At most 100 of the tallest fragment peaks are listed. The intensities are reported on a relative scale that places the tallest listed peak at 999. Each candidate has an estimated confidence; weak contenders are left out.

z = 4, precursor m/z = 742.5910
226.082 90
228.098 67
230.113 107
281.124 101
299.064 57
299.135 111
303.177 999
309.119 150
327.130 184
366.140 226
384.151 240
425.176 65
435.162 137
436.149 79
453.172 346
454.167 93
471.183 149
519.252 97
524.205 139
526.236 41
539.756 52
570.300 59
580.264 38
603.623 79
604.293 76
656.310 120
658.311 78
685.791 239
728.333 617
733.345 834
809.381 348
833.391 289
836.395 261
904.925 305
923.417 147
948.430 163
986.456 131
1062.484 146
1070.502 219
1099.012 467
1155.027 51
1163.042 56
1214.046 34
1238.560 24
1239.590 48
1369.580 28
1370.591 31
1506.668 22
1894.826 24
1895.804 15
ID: (-17.03)-QNTGSATQGPAYHGVNRTDEMLHTDQR [very strong, 99%]
Modified residues: cyclisation to pyroglutamate on the N-terminus | Formula: C121H187N41O45S | Theoretical neutral mass: 2966.3325 Da | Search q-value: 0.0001 | Protein match: AT-rich interactive domain-containing protein 1A (Arid1a, A2BH40) | Measured neutral mass: 2966.335 Da
Annotated peaks:
b2: 226.082
int(TQ): 230.113
a3: 299.135
y2: 303.177
b3-H2O: 309.119
b3: 327.130
b4-H2O: 366.140
b4: 384.151
b5-H2O: 453.172
b5: 471.183
y4: 519.252
b6-H2O: 524.205
y15^3: 603.623
y5: 656.310
y21^3: 809.381
y14^2: 836.395
y15^2: 904.925
y16^2: 986.456
y18^2: 1070.502
y19^2: 1099.012
y20^2: 1163.042

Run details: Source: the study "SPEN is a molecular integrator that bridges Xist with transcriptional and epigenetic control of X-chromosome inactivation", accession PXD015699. Species of origin: Mus musculus. Proteins were digested with trypsin. The instrument was Q Exactive HF-X, and the fragmentation method was HCD.